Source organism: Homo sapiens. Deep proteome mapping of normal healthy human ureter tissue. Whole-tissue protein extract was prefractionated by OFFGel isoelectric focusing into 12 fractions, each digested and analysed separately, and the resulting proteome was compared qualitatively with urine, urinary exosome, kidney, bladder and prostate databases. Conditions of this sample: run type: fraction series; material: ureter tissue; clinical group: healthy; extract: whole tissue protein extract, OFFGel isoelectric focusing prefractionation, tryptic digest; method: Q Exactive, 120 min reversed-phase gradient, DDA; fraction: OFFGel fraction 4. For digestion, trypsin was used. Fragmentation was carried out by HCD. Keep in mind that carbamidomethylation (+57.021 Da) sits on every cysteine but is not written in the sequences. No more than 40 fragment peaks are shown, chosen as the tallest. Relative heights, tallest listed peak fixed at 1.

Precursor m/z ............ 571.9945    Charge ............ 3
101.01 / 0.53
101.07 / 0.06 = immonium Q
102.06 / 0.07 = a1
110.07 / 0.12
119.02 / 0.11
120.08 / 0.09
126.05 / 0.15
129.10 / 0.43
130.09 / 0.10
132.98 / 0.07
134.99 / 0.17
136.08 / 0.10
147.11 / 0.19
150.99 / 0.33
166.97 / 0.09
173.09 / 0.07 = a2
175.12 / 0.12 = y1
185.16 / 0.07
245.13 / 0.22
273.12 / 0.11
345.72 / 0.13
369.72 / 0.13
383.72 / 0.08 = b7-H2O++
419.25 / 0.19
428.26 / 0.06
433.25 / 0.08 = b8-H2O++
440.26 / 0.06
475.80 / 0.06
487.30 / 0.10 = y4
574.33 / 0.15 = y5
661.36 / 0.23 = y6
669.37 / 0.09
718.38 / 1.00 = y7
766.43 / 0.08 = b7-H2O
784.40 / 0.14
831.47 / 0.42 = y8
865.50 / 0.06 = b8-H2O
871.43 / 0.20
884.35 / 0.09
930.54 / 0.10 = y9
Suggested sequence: EAKKPMVVLGSSALQR (prob. 90%)
Elemental formula: C74H132N22O22S | Monoisotopic mass: 1712.9607 Da | Precursor error: +0.6 ppm | Matched intensity: 39% | Bond coverage: 7 of 15 | From protein: NADH-ubiquinone oxidoreductase 75 kDa subunit, mitochondrial (NDUFS1, P28331) | Order not fixed by the main ion series: E1-V7, A13-Q15